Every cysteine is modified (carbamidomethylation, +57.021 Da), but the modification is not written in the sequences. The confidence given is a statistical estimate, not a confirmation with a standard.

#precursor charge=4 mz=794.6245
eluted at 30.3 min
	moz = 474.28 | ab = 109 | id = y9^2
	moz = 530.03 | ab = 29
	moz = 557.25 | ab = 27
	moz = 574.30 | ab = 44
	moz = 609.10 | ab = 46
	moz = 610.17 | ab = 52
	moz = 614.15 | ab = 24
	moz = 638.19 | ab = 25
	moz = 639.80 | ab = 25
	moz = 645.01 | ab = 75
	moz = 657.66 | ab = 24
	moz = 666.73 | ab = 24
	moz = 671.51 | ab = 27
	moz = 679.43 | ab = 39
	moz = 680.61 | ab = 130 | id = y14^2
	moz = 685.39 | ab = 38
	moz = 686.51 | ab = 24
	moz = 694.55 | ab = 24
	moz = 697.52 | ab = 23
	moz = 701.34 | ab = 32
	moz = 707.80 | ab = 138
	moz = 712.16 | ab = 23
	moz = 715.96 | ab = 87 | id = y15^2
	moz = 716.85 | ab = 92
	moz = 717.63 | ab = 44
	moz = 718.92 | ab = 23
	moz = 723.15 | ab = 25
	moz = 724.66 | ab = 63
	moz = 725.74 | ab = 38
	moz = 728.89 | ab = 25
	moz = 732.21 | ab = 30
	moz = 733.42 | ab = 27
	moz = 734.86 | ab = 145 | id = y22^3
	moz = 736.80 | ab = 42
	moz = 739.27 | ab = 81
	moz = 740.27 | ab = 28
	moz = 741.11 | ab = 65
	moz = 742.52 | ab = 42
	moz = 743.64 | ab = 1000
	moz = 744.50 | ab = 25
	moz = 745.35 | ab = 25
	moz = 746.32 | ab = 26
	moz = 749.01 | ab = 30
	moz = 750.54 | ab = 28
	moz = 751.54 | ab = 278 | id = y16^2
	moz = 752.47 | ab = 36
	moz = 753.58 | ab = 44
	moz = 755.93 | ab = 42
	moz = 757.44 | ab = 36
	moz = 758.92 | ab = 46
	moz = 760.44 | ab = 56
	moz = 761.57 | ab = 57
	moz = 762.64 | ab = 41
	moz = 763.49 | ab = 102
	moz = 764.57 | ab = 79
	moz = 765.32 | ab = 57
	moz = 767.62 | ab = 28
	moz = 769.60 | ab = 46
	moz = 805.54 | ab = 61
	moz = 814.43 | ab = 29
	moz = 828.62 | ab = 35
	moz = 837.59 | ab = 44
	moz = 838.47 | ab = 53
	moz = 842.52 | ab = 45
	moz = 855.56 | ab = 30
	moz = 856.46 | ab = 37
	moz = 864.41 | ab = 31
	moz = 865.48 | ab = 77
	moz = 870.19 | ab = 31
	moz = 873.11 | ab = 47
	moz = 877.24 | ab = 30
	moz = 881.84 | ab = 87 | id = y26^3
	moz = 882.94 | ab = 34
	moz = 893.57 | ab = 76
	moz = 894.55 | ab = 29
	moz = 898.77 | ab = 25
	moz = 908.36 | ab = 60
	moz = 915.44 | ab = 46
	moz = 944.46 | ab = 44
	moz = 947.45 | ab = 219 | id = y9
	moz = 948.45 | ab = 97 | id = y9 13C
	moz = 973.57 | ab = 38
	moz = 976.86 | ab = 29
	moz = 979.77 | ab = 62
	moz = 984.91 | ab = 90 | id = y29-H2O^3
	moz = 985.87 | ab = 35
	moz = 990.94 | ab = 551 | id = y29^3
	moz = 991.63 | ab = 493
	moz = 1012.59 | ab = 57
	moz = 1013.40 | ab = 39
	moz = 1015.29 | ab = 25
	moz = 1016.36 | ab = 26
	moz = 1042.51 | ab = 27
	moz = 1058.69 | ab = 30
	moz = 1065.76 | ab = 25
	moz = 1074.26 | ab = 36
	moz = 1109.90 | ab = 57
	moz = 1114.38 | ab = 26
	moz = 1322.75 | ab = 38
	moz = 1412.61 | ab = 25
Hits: {"GM[Oxidation]PETTQPDKQCGQVAAAAAAQPPASHGPER with an M+1 precursor": "85%"}
Molecular formula: C130H208N42O47S2; Calculated mass: 3173.4618 Da; Share of listed intensity explained: 26%; Bonds covered: 7 of 30; Source protein: BAG family molecular chaperone regulator 3 (BAG3, O95817); Residues: 140-170; Organism: Homo sapiens; Neutral mass: 3174.469 Da (M+1 peak); Stretches of unproven order: G1-M2, P3-T5, T6-D9, K10-V15, A18-Q22, P23-R31

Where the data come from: The sample was prepared from Homo sapiens. Sample conditions: strain: T47D; material: cell lysate pull-down eluate; medium: DMEM high glucose with 10% fetal bovine serum. The proteins were cleaved with trypsin. Instrument: LTQ Orbitrap Velos, CID. The fragment scans are low resolution (about ±0.5 m/z).